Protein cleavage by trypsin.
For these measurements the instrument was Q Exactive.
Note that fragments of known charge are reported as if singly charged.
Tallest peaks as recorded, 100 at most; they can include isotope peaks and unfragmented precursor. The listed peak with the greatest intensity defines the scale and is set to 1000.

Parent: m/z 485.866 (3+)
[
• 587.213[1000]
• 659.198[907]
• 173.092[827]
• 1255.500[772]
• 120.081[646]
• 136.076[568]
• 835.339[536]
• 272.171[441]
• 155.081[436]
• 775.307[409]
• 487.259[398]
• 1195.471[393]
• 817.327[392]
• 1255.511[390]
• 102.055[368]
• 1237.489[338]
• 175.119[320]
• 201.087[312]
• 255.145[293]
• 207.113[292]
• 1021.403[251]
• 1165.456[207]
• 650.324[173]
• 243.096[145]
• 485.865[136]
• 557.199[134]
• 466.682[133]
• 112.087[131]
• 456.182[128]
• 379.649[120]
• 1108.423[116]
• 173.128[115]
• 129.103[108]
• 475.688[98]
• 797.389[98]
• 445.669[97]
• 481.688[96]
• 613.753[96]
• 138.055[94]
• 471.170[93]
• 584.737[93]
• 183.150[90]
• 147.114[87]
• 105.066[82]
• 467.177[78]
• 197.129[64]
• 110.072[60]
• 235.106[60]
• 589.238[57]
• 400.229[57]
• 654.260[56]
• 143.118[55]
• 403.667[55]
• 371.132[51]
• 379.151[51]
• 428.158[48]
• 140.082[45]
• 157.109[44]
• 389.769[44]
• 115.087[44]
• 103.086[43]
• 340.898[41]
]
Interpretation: AESFADFYSQPR with a calcium ion in place of two protons (+37.947 Da); the site is not settled
Confidence: probable, 90%
Next best: none close
Assigned peaks: immonium E 102.055; immonium R-NH3 112.087; immonium F 120.081; immonium Y 136.076; y1-H2O 157.109; a2 173.092; y1 175.119; b2 201.087; int(SF-CO) 207.113; int(SF) 235.106; y2-NH3 255.145; y2 272.171; y3 400.229; y7-H2O++ 466.682; y7-NH3++ 467.177; y7++ 475.688; parent+++ 485.865; y9++ 584.737; y5 650.324; b6 659.198; y6 797.389; y8 1021.403; y10-H2O 1237.489; y10 1255.500